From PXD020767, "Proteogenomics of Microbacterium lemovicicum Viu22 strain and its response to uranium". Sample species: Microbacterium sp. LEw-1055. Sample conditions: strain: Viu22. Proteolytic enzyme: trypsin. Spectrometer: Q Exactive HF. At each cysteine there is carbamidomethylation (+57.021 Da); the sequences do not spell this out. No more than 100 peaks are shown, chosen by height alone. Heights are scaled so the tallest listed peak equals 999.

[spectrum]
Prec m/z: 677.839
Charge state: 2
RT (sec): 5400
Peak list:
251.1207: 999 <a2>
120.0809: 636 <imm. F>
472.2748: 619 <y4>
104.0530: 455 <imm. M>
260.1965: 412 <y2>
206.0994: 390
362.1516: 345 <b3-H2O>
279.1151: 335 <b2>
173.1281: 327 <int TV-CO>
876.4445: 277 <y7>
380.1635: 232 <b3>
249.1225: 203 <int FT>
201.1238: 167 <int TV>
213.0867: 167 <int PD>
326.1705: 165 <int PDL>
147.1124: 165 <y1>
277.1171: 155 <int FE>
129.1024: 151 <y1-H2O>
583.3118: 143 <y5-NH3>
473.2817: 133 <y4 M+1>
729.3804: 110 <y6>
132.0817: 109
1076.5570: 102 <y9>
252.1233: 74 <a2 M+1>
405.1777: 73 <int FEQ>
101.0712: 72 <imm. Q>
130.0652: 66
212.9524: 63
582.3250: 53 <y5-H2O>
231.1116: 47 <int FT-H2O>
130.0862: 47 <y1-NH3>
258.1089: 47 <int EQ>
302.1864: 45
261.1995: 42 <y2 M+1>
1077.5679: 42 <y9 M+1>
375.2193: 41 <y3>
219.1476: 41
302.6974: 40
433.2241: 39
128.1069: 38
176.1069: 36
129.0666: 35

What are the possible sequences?
MFTVFEQPDLK
Reliability: firm

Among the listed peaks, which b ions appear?
b2 and b3.

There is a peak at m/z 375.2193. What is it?
For m/z 375.2193, the assignment is y3: the last 3 residues (DLK), charge 1+.

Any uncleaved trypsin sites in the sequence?
No, none.

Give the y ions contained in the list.
y1, y2, y3, y4, y6, y7 and y9.